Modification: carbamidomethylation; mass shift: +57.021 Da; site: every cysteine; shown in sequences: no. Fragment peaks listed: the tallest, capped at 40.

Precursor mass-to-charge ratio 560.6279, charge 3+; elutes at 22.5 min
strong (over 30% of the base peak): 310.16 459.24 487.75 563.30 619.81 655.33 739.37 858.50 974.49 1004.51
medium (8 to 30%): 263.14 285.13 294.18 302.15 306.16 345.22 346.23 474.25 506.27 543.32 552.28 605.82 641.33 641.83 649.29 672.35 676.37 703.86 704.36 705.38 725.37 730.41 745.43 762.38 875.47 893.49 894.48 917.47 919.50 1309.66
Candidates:
  KDGQYGLIEPHAPAIA 0.99
Chemical formula: C76H118N20O23
Backbone bonds with an ion: 8 of 15
Peptide ends: one end was not made by the enzyme
Residues the ladder does not order: K1-G6, P10-H11, I15-A16
Fragment matches:
b14++: 739.37
b12++: 655.33
b11++: 619.81
b9: 1004.51
internal PHA: 306.16
b7: 762.38
internal PHAPA: 474.25
b13++ iso1: 704.36
b6: 649.29
y7: 676.37
b13++: 703.86
b8: 875.47
b12: 1309.66

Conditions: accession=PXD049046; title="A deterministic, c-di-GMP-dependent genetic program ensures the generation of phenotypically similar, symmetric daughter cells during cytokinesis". Species of origin: Myxococcus xanthus. Protease for the digest: trypsin. Fragment spectra were generated by HCD and measured on Orbitrap Exploris 480.